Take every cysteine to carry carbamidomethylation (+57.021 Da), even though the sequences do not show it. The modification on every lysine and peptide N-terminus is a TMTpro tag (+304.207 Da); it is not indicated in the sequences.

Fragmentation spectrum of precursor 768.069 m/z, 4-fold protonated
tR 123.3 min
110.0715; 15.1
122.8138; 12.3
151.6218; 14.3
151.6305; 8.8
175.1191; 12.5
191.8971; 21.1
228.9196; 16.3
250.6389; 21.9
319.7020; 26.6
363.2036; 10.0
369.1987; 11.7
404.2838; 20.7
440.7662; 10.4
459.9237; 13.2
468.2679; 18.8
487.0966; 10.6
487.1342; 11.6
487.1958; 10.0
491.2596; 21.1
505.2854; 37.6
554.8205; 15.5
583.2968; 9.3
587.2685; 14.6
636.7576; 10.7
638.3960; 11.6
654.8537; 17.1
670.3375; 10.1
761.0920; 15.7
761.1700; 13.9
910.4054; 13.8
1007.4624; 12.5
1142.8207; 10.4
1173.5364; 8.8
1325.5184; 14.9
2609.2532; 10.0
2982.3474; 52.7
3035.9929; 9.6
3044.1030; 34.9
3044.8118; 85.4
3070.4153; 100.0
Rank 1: VPHLEEVMS(+79.97)PVT(+79.97)T(+79.97)PT(+79.97)DEDVGHR
Confidence in the match: 95%
Formula: C112[13C]7H194N30[15N]2O52P4S
Intensity explained: 29%
Backbone bonds with an ion: 9 of 21
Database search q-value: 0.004
Protein: Protein Aster-B (Gramd1b, Q80TI0)
Measured neutral mass: 3068.247 Da
Order taken from the database: P2-H3, L4-E5, M8-E17, G20-H21
Fragment ions: [(110.0715, "H immonium"), (175.1191, "y1"), (319.7020, "b3^2"), (369.1987, "y3"), (404.2838, "b1"), (440.7662, "b5^2"), (468.2679, "y4"), (505.2854, "b6^2"), (554.8205, "b7^2"), (583.2968, "y5"), (638.3960, "b3"), (654.8537, "b9-H3PO4^2"), (910.4054, "y8-H3PO4"), (1007.4624, "y9-H3PO4")]

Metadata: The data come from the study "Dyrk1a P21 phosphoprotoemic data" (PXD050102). Source species: Mus musculus. The study characterises knock-in mice carrying a human autism-linked Dyrk1a frameshift mutation (I48K) and tests whether early chronic lithium treatment rescues their phenotypes. Whole-brain phospho-proteomes were compared between wild-type and mutant mice, vehicle- or lithium-treated, at postnatal day 21. Only two fraction runs are deposited, so each run likely holds several conditions. The sample: material: whole brain; time: postnatal day 21; extract: phosphopeptide immunoaffinity enrichment. Proteolysis: trypsin. How were the spectra acquired? On Orbitrap Fusion, using HCD.